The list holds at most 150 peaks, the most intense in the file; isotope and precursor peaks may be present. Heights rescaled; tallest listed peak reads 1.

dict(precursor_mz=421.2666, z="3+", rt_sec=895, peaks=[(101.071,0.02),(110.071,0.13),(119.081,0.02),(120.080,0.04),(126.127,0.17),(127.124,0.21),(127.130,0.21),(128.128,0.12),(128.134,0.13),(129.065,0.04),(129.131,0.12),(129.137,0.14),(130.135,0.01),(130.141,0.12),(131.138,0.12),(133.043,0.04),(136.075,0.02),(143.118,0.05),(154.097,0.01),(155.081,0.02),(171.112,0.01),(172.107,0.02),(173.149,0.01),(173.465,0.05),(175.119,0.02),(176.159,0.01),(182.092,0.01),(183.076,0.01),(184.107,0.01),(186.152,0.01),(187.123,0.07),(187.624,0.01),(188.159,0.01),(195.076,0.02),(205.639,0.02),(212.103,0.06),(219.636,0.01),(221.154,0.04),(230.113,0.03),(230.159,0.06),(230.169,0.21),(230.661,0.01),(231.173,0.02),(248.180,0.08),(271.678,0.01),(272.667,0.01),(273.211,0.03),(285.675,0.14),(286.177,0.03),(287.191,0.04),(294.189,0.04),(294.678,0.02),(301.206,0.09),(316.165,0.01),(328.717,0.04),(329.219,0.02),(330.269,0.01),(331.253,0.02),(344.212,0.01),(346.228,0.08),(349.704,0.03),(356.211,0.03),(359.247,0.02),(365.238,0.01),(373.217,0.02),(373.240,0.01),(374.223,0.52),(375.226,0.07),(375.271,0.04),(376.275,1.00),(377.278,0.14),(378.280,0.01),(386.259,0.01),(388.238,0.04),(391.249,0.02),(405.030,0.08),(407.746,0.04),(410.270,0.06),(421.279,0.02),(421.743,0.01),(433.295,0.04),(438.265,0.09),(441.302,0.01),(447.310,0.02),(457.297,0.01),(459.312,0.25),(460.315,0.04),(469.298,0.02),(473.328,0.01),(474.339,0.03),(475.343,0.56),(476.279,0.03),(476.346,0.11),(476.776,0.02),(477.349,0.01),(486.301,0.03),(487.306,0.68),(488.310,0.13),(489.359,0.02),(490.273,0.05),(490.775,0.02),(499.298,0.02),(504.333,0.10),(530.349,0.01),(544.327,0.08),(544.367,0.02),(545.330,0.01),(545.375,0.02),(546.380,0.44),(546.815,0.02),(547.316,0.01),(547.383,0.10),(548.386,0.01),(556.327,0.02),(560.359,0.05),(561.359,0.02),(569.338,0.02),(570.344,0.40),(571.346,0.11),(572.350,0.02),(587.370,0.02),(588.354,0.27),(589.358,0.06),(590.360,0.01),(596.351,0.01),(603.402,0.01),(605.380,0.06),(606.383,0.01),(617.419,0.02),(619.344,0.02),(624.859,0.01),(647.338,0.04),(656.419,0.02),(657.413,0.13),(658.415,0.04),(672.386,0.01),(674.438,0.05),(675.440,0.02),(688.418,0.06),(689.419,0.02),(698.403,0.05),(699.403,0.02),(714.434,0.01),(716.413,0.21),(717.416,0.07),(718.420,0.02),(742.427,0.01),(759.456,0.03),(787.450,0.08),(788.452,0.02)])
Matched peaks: 101.071 = imm(Q) | 126.127 = reporter ion | 127.124 = reporter ion | 127.130 = reporter ion | 128.128 = reporter ion | 128.134 = reporter ion | 129.131 = reporter ion | 129.137 = reporter ion | 130.135 = reporter ion | 130.141 = reporter ion | 131.138 = reporter ion | 143.118 = int(AV-CO) | 171.112 = int(AV) | 212.103 = int(TQ-H2O) | 230.113 = int(TQ) | 230.169 = intact tag | 231.173 = intact tag iso1 | 287.191 = b(1) | 346.228 = a(2) | 356.211 = b(2)-H2O | 359.247 = y(1)-NH3 | 374.223 = b(2) | 375.226 = b(2) iso1 | 376.275 = y(1) | 377.278 = y(1) iso1 | 378.280 = y(1) iso2 | 459.312 = a(3) | 460.315 = a(3) iso1 | 469.298 = b(3)-H2O | 475.343 = y(2) | 476.346 = y(2) iso1 | 477.349 = y(2) iso2 | 487.306 = b(3) | 488.310 = b(3) iso1 | 546.380 = y(3) | 547.383 = y(3) iso1 | 548.386 = y(3) iso2 | 560.359 = a(4) | 561.359 = a(4) iso1 | 570.344 = b(4)-H2O | 571.346 = b(4)-H2O iso1 | 572.350 = b(4)-H2O iso2 | 588.354 = b(4) | 589.358 = b(4) iso1 | 590.360 = b(4) iso2 | 657.413 = y(4)-NH3 | 658.415 = y(4)-NH3 iso1 | 674.438 = y(4) | 675.440 = y(4) iso1 | 688.418 = a(5) | 689.419 = a(5) iso1 | 698.403 = b(5)-H2O | 699.403 = b(5)-H2O iso1 | 716.413 = b(5) | 717.416 = b(5) iso1 | 718.420 = b(5) iso2 | 759.456 = a(6) | 787.450 = b(6) | 788.452 = b(6) iso1
Match: (+229.16)-GSITQAVK(+229.16), 99%
Mods: a TMT 6/10/11-plex tag on the N-terminus and a TMT 6/10/11-plex tag on K8
Formula: C50[13C]8H102N12[15N]2O16
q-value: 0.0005
Precursor neutral mass: 1260.778 Da

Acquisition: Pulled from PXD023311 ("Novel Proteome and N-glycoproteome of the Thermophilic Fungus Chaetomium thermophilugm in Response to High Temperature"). The sample was sourced from Thermochaetoides thermophila. Sample conditions: strain: CGMCC 3.17990; material: mycelium; medium: CCM medium; time: 3 days growth; temperature: 30, 50 and 55 °C mixed in one TMT set; fraction: 16. Proteolysis: trypsin. Note that the data were acquired on Q Exactive Plus with HCD fragmentation.